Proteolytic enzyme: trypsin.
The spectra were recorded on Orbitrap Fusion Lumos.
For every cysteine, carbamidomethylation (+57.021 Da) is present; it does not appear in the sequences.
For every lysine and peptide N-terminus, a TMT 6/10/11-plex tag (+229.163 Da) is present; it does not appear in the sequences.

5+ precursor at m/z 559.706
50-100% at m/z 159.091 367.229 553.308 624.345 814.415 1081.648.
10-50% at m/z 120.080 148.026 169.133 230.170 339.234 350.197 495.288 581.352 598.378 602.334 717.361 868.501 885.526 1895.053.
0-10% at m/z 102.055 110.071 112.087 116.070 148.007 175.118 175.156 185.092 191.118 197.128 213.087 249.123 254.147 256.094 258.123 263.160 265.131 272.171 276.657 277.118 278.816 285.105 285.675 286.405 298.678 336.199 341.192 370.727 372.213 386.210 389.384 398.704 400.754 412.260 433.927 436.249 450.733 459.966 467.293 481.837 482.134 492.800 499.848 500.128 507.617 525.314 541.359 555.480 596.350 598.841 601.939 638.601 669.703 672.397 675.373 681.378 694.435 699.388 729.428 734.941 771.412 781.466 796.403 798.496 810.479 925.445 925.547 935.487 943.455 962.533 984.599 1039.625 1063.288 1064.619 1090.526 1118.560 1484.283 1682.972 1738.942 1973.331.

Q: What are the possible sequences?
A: {"HWAFEPDKEDPVSSLGIRPR": 0.99}

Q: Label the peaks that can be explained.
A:
ion	m/z
imm(E)	102.055
imm(H)	110.071
imm(R-NH3)	112.087
imm(F)	120.080
imm(W)	159.091
int(PV-CO)	169.133
y1+	175.118
int(PD-CO)	185.092
int(PV)	197.128
int(PD)	213.087
tag ion	230.170
int(FE-CO)	249.123
int(WA)	258.123
y2+	272.171
int(FE)	277.118
a1+	339.234
b1+	367.229
b4++	386.210
b5++	450.733
y9++	492.800
a2+	525.314
y4+	541.359
b2+	553.308
y5-NH3+	581.352
a3+	596.350
y5+	598.378
y11++	598.841
int(DKE)	602.334
b3+	624.345
y16+++	675.373
y6-NH3+	694.435
int(EPDK)	699.388
int(DKED)	717.361
b4+	771.412
y7-NH3+	781.466
y7+	798.496
int(PDKED)	814.415
y8-NH3+	868.501
y8+	885.526
y9+	984.599
y10-NH3+	1064.619
y10+	1081.648
y13+	1682.972
y15+	1895.053

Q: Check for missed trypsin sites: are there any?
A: 1 (after K8).

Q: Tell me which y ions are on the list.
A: y1, y2, y4, y5, y7, y8, y9, y10, y11, y13, y15 and y16.

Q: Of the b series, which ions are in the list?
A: b1, b2, b3, b4 and b5.

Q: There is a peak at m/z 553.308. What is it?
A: Identity of m/z 553.308: b2+ - the first 2 residues (HW), charge 1+.